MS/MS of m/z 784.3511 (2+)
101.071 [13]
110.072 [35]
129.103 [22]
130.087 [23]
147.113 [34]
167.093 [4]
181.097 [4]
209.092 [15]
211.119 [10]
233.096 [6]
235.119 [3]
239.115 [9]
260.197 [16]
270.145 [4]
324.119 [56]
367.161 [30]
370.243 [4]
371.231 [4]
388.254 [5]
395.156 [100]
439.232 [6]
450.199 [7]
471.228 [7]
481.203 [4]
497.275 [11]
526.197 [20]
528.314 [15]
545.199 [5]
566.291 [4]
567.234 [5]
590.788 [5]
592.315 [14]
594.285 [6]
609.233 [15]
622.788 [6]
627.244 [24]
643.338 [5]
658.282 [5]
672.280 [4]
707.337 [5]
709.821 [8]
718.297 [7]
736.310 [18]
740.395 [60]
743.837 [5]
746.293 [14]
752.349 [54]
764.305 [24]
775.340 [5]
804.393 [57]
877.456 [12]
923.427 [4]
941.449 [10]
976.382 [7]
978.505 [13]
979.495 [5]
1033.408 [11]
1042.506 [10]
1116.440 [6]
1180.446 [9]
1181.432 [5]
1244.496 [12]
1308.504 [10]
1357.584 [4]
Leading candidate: [-17.0265]-QPDAMTHPDGM[+15.9949]QIK
Confidence in the match: very high
Modifications: cyclisation to pyroglutamate on the N-terminus and oxidation on M11
Error: +4.5 ppm
Matched intensity: 90%
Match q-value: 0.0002
Observed mass: 1566.688 Da
Ions assigned: 101.071 (Imm-Q), 110.072 (Imm-H), 129.103 (y_1-H2O), 130.087 (y_1-NH3), 147.113 (y_1), 181.097 (a_2), 209.092 (b_2), 211.119 (internal TH-CO), 233.096 (internal MT), 235.119 (internal HP), 239.115 (internal TH), 260.197 (y_2), 324.119 (b_3), 367.161 (a_4), 370.243 (y_3-H2O), 371.231 (y_3-NH3), 388.254 (y_3), 395.156 (b_4), 439.232 (y_8-CH4SO^2+), 471.228 (y_8^2+), 526.197 (b_5), 528.314 (y_5-CH4SO), 545.199 (internal PDGM[+15.9949]Q), 592.315 (y_5), 609.233 (b_6-H2O), 622.788 (y_11^2+), 627.244 (b_6), 643.338 (y_6-CH4SO), 707.337 (y_6), 736.310 (a_7), 740.395 (y_7-CH4SO), 746.293 (b_7-H2O), 752.349 (precursor-CH4SO^2+), 764.305 (b_7), 775.340 (precursor-H2O^2+), 804.393 (y_7), 877.456 (y_8-CH4SO), 941.449 (y_8), 976.382 (b_9), 978.505 (y_9-CH4SO), 1033.408 (b_10), 1042.506 (y_9), 1116.440 (b_11-CH4SO), 1180.446 (b_11), 1244.496 (b_12-CH4SO), 1308.504 (b_12), 1357.584 (b_13-CH4SO)

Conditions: The enzyme used for digestion was trypsin. Fragmentation was carried out by HCD, with Q Exactive HF as the instrument.